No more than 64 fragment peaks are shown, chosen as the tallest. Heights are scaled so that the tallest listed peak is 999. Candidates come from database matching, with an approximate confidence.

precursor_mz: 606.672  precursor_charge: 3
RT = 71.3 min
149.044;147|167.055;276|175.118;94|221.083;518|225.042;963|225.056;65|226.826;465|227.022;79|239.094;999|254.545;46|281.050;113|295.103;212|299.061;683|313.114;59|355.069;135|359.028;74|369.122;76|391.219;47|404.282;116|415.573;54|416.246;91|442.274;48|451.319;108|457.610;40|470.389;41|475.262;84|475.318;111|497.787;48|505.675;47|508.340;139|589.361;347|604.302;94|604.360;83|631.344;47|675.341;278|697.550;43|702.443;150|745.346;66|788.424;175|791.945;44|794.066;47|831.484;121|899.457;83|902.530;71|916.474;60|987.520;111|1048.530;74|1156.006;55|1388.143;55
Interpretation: (+304.21)-VANLEAQLAEAQTR
Estimated probability: 99%
PTMs: a TMTpro tag on the N-terminus
Matched intensity: 24%
Cleavages seen: 11 of 13
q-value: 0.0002
Measured neutral mass: 1816.994 Da
Stretches of unproven order: A11-T13
Labelled peaks: y1 (175.12), b1 (404.28), y4 (475.26), b2 (475.32), b3 (589.36), y5 (604.30), y6 (675.34), b4 (702.44), y7 (788.42), b5 (831.48), y8-17 (899.46), b6 (902.53), y8 (916.47), y9 (987.52)

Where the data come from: Proteins were cut into peptides with trypsin. Instrument used: Orbitrap Fusion Lumos.